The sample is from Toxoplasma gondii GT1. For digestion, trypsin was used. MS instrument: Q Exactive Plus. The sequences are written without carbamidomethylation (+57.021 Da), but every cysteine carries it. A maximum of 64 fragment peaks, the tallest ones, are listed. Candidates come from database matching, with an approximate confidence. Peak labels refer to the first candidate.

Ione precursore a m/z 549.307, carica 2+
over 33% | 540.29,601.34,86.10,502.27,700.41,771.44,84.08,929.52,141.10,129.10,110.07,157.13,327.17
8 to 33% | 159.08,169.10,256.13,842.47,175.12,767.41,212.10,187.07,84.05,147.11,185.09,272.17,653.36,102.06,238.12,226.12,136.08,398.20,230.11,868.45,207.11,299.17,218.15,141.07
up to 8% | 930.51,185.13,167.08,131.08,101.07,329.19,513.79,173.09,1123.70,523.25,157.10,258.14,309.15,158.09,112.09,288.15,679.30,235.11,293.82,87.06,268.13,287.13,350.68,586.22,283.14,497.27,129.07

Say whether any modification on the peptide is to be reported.
No.

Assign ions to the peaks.
mz,ion
175.12,y1 +R
502.27,y5
601.34,y6 +V
700.41,y7 +V
771.44,y8 +A
842.47,y9 +A
929.52,y10 +S
513.79,y11^2 +P
169.10,b2 +AP
256.13,b3 +S
327.17,b4 +A
398.20,b5 +A
497.27,b6 +V
653.36,b8 +VG
158.09,y1-NH3
238.12,b3-H2O
309.15,b4-H2O
141.10,a2
299.17,a4
129.07,int GA
129.10,int VG-CO
131.08,int SA-CO
141.07,int SA-H2O
157.10,int VG
159.08,int SA
167.08,int PS-H2O
185.09,int PS
212.10,int SAA-H2O
230.11,int SAA
84.05,imm Q-NH3
101.07,imm Q
112.09,imm R-NH3

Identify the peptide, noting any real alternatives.
APSAAVVGAQAR 99%

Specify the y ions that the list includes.
y1, y5, y6, y7, y8, y9, y10 and y11.

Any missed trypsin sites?
Zero.